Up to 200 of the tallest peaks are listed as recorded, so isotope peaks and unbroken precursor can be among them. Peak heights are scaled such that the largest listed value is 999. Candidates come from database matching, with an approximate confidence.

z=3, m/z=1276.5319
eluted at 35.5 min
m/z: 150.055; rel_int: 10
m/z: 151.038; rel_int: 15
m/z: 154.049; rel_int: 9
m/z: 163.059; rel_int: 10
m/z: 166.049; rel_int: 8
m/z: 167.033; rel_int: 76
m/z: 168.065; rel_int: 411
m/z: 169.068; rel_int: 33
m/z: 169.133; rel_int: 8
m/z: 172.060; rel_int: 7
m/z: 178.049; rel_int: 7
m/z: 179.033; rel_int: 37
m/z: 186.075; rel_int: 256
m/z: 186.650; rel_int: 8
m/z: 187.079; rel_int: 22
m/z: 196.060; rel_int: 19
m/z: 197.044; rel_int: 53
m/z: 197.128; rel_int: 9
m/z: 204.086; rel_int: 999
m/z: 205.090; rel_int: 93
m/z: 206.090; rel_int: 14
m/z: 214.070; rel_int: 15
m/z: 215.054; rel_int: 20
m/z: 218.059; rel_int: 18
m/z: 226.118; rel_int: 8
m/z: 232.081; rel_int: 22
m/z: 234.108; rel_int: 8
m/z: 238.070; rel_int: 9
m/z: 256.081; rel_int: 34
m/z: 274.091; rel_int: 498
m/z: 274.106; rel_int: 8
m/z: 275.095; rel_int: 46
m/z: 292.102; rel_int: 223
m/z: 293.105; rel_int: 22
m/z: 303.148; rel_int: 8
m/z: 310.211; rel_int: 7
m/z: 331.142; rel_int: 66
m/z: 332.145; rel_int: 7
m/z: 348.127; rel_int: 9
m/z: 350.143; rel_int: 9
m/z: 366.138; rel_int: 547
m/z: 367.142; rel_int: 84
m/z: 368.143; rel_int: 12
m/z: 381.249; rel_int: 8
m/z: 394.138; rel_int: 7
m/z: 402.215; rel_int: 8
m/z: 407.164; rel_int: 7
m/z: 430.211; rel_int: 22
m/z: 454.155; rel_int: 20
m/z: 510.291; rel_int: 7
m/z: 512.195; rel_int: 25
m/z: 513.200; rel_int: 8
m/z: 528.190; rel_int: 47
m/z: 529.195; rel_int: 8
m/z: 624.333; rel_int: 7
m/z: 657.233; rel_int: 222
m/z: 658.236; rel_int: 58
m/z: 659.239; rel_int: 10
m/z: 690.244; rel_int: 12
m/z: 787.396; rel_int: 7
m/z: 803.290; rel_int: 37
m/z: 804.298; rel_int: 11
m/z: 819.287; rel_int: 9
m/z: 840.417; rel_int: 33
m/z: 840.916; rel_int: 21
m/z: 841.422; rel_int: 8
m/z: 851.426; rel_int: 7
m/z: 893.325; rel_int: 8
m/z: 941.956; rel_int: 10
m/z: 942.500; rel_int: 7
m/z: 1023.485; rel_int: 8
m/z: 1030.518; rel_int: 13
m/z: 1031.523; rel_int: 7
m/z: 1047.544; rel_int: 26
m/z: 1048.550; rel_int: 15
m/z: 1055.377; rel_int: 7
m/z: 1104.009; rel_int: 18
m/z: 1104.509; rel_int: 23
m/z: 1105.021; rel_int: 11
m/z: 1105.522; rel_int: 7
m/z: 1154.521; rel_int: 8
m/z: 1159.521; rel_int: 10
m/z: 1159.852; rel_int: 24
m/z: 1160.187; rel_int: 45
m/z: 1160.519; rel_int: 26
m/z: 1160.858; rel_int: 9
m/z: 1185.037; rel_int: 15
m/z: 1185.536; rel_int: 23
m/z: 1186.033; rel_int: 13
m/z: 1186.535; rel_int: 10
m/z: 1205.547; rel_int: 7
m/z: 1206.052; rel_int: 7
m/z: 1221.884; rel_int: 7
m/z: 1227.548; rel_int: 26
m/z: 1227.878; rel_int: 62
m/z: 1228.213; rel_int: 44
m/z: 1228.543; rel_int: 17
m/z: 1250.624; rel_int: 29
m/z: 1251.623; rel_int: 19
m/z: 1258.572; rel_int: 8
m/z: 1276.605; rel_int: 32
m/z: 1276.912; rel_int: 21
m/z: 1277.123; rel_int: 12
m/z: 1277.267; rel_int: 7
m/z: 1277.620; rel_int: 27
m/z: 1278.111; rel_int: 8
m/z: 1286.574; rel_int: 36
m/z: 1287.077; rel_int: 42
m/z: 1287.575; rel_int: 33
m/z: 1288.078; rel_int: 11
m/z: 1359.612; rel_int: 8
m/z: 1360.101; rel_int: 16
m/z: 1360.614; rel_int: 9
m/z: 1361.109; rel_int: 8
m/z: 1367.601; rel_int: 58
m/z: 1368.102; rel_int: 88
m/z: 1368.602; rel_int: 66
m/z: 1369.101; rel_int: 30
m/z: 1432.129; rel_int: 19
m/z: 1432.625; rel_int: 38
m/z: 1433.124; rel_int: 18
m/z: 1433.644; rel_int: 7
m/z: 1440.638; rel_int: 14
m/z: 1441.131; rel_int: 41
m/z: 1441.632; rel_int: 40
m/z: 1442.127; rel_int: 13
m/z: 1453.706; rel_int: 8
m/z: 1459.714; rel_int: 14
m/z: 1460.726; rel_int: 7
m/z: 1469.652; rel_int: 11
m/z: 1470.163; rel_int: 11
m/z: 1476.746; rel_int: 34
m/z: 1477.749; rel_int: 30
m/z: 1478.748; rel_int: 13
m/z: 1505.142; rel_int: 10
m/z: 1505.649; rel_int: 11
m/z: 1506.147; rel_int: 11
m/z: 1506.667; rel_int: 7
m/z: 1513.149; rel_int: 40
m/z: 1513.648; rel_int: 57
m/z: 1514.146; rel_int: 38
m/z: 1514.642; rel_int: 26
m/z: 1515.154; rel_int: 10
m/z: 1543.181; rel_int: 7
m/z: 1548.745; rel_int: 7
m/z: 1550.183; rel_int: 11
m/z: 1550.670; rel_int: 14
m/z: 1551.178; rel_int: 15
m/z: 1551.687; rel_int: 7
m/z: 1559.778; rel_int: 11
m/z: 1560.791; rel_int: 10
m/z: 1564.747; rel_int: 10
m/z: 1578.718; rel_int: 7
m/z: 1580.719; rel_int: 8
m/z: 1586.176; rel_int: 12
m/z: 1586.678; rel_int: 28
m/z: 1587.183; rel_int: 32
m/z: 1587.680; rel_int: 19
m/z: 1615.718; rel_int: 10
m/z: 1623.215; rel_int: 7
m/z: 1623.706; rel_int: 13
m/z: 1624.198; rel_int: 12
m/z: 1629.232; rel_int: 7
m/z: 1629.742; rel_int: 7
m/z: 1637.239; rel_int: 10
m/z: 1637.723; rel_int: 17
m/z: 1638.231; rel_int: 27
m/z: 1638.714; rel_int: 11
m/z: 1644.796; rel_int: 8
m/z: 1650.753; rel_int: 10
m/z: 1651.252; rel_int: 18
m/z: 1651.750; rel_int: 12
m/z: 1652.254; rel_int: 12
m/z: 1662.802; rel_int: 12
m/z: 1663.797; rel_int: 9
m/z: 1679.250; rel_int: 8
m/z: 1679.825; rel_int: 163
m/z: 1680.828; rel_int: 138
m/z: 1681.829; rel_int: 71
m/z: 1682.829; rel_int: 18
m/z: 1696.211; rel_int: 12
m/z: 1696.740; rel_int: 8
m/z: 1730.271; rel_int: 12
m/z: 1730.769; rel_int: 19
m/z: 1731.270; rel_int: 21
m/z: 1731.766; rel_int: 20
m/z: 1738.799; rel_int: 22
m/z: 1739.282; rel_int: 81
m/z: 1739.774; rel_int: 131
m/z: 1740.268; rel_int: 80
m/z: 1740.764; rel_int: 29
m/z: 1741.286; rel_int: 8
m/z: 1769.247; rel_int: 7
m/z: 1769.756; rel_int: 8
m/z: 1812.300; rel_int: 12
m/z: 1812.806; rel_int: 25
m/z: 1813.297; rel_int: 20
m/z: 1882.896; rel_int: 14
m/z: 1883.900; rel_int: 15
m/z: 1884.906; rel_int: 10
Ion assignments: 1047.544 (y9), 218.059 (b2 +C[Carbamidomethyl]G), 331.142 (b3 +L), 430.211 (b4 +V), 1030.518 (y9-NH3), 402.215 (a4), 168.065 (HexNAc-2H2O), 186.075 (HexNAc-H2O), 204.086 (HexNAc), 274.091 (NeuAc-H2O), 292.102 (NeuAc), 366.138 (HexHexNAc), 512.195 (HexHexNAcFuc), 528.190 (Hex2HexNAc), 657.233 (HexHexNAcNeuAc), 840.417 (Y1++), 941.956 (Y2++), 1104.009 (Y4++), 1185.037 (Y5++), 1476.746 (Y0), 1679.825 (Y1), 1882.896 (Y2), 169.133 (internal VP-CO), 197.128 (internal VP), 310.211 (internal LVP), 381.249 (internal PVLA), 510.291 (internal PVLAE), 624.333 (internal PVLAEN), 169.068 (HexNAc-2H2O M+1), 187.079 (HexNAc-H2O M+1), 205.090 (HexNAc M+1), 206.090 (HexNAc M+2), 275.095 (NeuAc-H2O M+1), 293.105 (NeuAc M+1), 332.145 (b3 M+1), 367.142 (HexHexNAc M+1), 368.143 (HexHexNAc M+2), 513.200 (HexHexNAcFuc M+1), 529.195 (Hex2HexNAc M+1), 658.236 (HexHexNAcNeuAc M+1), 659.239 (HexHexNAcNeuAc M+2), 840.916 (Y1++ M+1), 841.422 (Y1++ M+2), 1031.523 (y9-NH3 M+1), 1048.550 (y9 M+1), 1104.509 (Y4++ M+1), 1105.021 (Y4++ M+2), 1105.522 (Y4++ M+3), 1185.536 (Y5++ M+1), 1186.033 (Y5++ M+2), 1186.535 (Y5++ M+3), 1477.749 (Y0 M+1), 1478.748 (Y0 M+2), 1680.828 (Y1 M+1), 1681.829 (Y1 M+2), 1682.829 (Y1 M+3), 1883.900 (Y2 M+1), 1884.906 (Y2 M+2)
Top hit: C[Carbamidomethyl]GLVPVLAENYN[Glycan:HexNAc4Hex5Fuc1NeuAc2]K (fairly high, 90%)
Mass error: -0.2 ppm
Intensity explained: 62%
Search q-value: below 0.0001

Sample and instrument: Peptides were generated by digestion with trypsin. MS2 fragmentation method: HCD.